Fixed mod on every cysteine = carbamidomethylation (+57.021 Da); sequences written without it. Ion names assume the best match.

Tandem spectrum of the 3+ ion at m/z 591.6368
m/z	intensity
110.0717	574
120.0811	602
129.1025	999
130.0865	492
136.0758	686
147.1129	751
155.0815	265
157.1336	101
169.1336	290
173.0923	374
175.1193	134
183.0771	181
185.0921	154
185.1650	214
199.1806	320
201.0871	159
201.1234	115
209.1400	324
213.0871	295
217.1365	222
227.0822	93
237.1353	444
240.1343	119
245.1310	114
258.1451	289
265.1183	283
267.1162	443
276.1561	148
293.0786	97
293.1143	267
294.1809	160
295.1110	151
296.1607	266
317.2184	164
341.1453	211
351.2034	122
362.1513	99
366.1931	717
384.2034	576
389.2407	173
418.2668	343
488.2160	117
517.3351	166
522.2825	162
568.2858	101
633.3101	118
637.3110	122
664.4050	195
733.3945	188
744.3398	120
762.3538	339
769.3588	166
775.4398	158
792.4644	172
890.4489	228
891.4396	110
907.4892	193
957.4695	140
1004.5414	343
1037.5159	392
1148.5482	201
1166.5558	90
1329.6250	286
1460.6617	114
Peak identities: {"y1": 147.1129, "y3": 317.2184, "y4": 418.2668, "y5": 517.3351, "y6": 664.4050, "y7": 792.4644, "y8": 907.4892, "y9": 1004.5414, "b2": 237.1353, "b3": 384.2034, "b5": 568.2858, "b7": 769.3588, "y1-H2O": 129.1025, "y1-NH3": 130.0865, "y4-NH3 2+": 201.1234, "y7-NH3": 775.4398, "b3-H2O": 366.1931, "b6-H2O": 637.3110, "a2": 209.1400, "internal-PS": 185.0921, "internal-PD": 213.0871, "internal-VTG-H2O": 240.1343, "internal-FP": 245.1310, "internal-VTG": 258.1451, "internal-PDQ": 341.1453, "internal-PDQF": 488.2160, "imm. H": 110.0717, "imm. F": 120.0811}
Best match: HVFPSSNPDQFVTGLK
Certainty: confident, 99%
Mods: none; Chemical formula: C81H121N21O24; Theoretical neutral mass: 1771.8893 Da; Error: -0.4 ppm; Intensity explained: 54%; Backbone bonds with an ion: 11 of 15; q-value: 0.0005; Measured neutral mass: 1771.889 Da; Residues whose order the peaks leave open: H1-V2, P4-S5, S6-N7, G14-L15

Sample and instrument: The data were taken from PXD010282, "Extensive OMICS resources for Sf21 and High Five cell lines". Species listed for the study: Spodoptera frugiperda and Trichoplusia ni. Recorded for this sample: strain: Sf21; material: cells; extract: tryptic peptides, high pH reversed-phase prefractionated; method: MaxQuant Andromeda peak list, HCD FTMS. Protein cleavage by trypsin. Where isotope peaks gave a fragment's charge, it was converted to its singly charged m/z.